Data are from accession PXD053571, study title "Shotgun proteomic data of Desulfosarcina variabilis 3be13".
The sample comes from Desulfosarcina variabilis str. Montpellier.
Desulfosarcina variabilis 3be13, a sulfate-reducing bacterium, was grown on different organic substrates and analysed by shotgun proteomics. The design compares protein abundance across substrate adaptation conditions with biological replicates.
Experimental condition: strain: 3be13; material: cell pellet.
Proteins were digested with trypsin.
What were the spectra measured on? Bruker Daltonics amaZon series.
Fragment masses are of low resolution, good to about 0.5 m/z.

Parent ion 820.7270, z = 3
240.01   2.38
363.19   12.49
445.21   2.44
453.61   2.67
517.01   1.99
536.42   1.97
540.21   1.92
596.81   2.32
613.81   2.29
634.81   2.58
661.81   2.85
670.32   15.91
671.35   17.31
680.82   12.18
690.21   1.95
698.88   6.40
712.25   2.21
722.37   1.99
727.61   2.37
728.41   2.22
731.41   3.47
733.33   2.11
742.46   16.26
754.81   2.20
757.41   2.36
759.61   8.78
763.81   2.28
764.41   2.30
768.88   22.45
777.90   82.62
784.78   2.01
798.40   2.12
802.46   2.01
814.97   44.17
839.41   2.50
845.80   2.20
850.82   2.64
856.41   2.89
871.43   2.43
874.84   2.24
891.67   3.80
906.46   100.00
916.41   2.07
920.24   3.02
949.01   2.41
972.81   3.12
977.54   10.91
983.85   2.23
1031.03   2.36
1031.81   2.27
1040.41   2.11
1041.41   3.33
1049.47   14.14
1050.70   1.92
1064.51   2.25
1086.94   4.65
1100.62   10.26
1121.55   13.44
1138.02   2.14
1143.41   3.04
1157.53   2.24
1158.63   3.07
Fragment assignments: y3 (363.19), y11²⁺ (596.81), b13²⁺ (634.81), b14²⁺ (670.32), y13²⁺ (680.82), b15²⁺ (698.88), b16²⁺ (742.46), b17-H2O²⁺ (768.88), b17²⁺ (777.90), precursor-H2O³⁺ (814.97), y16²⁺ (874.84), y7 (906.46), y8 (977.54), b21²⁺ (1049.47), y9 (1064.51), b11 (1100.62), y10 (1121.55), y21²⁺ (1138.02)
ID: AGGLGKDIC[Carbamidomethyl]DLPAAGSAPEWMSEK
Chance of being right: 90%
Mods: carbamidomethylation on C9; Chemical formula: C105H166N28O36S2; Monoisotopic mass: 2459.1461 Da; Mass error: +5.3 ppm; From protein: Carbon monoxide dehydrogenase (cooS_1, A0A5K7Z3Y0); Location: 564-587; Observed mass: 2459.159 Da